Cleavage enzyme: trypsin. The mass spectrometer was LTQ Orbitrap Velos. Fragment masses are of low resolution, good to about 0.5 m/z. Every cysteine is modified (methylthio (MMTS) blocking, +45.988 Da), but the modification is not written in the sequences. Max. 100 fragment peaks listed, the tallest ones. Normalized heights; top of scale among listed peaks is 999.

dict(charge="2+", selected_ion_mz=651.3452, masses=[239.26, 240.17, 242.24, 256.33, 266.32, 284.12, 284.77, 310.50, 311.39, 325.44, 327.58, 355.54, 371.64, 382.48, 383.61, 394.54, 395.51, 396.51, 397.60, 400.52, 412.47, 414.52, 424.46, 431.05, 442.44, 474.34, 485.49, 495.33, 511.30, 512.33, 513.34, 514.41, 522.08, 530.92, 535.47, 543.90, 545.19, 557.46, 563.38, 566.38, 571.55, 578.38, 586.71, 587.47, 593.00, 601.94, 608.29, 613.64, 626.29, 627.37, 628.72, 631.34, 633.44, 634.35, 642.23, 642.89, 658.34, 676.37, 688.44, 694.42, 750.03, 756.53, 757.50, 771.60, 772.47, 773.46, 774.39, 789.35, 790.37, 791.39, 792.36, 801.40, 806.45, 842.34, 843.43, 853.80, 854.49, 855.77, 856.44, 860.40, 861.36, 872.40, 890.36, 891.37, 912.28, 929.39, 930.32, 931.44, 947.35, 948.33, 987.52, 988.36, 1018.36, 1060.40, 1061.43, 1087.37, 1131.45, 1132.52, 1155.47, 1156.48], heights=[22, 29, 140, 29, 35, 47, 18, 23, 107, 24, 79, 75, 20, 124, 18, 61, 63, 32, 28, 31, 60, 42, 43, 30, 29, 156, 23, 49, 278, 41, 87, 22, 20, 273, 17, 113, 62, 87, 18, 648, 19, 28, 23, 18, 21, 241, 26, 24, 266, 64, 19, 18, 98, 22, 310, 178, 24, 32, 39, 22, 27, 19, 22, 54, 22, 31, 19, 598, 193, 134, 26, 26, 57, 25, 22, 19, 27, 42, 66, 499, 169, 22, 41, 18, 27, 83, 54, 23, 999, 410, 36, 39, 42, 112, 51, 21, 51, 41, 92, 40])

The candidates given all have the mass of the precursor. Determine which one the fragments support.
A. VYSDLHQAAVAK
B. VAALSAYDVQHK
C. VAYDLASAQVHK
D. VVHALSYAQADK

B
Matched fragment ions of the b and y series: 5 for A, 25 for B, 12 for C and 4 for D.

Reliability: 99%
Annotated peaks:
242.24 b3
284.12 y2
474.34 y8 2+
495.33 b6-H2O
511.30 y4
512.33 y4 isotope
513.34 b6
514.41 b6 isotope
530.92 y9 2+
557.46 y10-H2O 2+
566.38 y10 2+
601.94 y11 2+
608.29 y5-H2O
626.29 y5
627.37 y5 isotope
642.23 parent-H2O 2+
658.34 b7-H2O
676.37 b7
789.35 y6
790.37 y6 isotope
791.39 b8
792.36 b8 isotope
842.34 y7-H2O
860.40 y7
861.36 y7 isotope
872.40 b9-H2O
890.36 b9
891.37 b9 isotope
929.39 y8-H2O
947.35 y8
948.33 y8 isotope
1060.40 y9
1061.43 y9 isotope
1155.47 b11
1156.48 b11 isotope